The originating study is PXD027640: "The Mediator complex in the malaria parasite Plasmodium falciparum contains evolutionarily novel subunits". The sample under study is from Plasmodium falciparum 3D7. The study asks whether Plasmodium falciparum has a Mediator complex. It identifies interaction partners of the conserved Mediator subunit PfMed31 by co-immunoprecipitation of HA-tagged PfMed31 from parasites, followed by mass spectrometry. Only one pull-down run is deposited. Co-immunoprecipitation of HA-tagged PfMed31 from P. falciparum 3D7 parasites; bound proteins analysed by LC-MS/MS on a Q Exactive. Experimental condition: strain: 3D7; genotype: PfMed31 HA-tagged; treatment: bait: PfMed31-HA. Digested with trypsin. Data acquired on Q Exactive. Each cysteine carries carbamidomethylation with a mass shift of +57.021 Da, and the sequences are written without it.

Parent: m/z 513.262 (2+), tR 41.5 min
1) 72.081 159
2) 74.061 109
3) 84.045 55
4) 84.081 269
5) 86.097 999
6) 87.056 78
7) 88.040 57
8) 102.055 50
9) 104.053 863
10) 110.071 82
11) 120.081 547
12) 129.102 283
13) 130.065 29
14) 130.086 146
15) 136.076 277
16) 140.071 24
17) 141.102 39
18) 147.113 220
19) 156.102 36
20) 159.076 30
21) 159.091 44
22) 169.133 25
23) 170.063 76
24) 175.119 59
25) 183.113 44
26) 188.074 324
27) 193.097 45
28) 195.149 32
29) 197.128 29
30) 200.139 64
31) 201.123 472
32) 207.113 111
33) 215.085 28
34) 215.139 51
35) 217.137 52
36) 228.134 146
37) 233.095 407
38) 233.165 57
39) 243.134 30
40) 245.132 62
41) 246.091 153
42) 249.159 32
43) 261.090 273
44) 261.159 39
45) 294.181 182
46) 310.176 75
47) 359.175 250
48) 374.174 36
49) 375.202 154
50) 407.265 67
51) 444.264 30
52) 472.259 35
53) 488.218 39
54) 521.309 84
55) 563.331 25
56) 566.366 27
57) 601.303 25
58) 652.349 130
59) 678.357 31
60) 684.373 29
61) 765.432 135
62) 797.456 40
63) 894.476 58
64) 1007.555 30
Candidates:
* MEIMNLFK (confidence 99%)
Molecular formula: C46H76N10O12S2
Theoretical neutral mass: 1024.5086 Da
Explained intensity: 70%
Backbone bonds with an ion: 7 of 7
Protein match: U3 small nucleolar ribonucleoprotein protein MPP10, putative (PF3D7_1027100, Q8IJD2)
Residues: 607-614
Order not fixed by the main ion series: none
Marked peaks: immonium E-H2O = 84.045, immonium K-NH3 = 84.081, immonium L/I = 86.097, immonium N = 87.056, immonium E = 102.055, immonium M = 104.053, immonium F = 120.081, y1-H2O = 129.102, y1-NH3 = 130.086, y1 = 147.113, internal NL-CO = 200.139, internal EI-CO = 215.139, internal IM-CO = 217.137, internal NL = 228.134, a2 = 233.095, internal EI = 243.134, internal IM = 245.132, internal MN = 246.091, b2 = 261.090, y4^2+ = 261.159, y2 = 294.181, internal IMN = 359.175, b3 = 374.174, internal NLF = 375.202, y3 = 407.265, internal IMNL = 472.259, internal EIMN = 488.218, y4 = 521.309, y5 = 652.349, y6 = 765.432, y7 = 894.476